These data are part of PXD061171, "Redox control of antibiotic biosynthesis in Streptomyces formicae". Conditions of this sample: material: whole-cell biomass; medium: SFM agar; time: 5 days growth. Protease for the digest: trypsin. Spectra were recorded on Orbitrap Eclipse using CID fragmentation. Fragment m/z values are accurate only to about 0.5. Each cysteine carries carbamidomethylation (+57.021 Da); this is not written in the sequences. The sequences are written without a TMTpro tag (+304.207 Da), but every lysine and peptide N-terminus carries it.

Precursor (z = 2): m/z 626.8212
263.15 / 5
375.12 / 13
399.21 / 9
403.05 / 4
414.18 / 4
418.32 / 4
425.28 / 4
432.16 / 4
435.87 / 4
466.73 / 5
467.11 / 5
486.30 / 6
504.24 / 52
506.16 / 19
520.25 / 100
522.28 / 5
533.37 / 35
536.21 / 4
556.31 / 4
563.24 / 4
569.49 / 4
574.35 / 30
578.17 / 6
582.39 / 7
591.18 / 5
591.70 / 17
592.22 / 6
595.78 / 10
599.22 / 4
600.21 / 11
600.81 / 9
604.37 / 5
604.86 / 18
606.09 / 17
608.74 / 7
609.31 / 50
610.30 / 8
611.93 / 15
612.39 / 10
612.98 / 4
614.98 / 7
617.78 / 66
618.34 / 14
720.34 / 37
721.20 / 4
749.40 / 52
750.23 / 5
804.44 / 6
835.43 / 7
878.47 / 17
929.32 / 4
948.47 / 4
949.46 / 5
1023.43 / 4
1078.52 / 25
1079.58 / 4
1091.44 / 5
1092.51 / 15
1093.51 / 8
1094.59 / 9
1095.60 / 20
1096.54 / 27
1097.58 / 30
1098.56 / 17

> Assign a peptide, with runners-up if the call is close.
LDTDEAER (firm)

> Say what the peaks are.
[(375.12, "y3"), (418.32, "b1"), (486.30, "y4-H2O"), (504.24, "y4"), (533.37, "b2"), (617.78, "prec-H2O²⁺"), (720.34, "y6"), (721.20, "y6 M+1"), (749.40, "b4"), (750.23, "b4 M+1"), (835.43, "y7"), (878.47, "b5"), (949.46, "b6"), (1078.52, "b7"), (1079.58, "b7 M+1")]

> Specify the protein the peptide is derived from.
non-specific serine/threonine protein kinase (KY5_4865, A0A291QEK8), residues 269 to 276.

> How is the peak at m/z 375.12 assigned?
That's y3 at m/z 375.12, in other words the last 3 residues (AER), charge 1+.

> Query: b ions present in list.
b1, b2, b4, b5, b6 and b7.